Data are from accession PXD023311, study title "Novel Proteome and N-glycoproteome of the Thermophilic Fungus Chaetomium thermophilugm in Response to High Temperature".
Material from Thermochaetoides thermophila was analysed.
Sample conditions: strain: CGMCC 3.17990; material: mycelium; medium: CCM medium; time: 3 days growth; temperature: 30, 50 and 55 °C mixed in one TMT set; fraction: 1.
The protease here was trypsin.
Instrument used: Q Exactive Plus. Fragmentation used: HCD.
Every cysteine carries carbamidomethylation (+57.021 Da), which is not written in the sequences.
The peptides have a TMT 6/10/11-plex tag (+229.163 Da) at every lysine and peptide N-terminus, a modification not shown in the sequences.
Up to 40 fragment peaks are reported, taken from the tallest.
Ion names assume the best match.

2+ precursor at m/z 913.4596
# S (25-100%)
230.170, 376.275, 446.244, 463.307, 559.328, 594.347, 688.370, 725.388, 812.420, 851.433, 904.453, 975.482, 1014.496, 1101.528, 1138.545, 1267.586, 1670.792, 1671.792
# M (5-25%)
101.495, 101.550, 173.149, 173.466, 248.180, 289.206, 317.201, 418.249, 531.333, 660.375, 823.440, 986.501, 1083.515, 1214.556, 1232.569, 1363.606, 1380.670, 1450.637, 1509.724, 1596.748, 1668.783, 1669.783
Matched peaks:
376.275	y1
463.307	y2
594.347	y3
725.388	y4
812.420	y5
975.482	y6
1138.545	y7
1267.586	y8
1380.670	y9
1509.724	y10
317.201	b1
446.244	b2
559.328	b3
688.370	b4
851.433	b5
1014.496	b6
1101.528	b7
1232.569	b8
1363.606	b9
1450.637	b10
1083.515	b7-18
1214.556	b8-18
289.206	a1
418.249	a2
531.333	a3
660.375	a4
823.440	a5
986.501	a6
904.453	p-18^2
230.170	cleaved tag
First choice: SELEYYSMMSK (99%)
PTMs: only the fixed ones; Molecular formula: C75[13C]8H130N14[15N]2O25S2; Theoretical neutral mass: 1824.9044 Da; Source protein: 60S ribosomal protein l30-like protein (CTHT_0063820, G0SEI0); Neutral mass: 1824.905 Da; Order taken from the database: none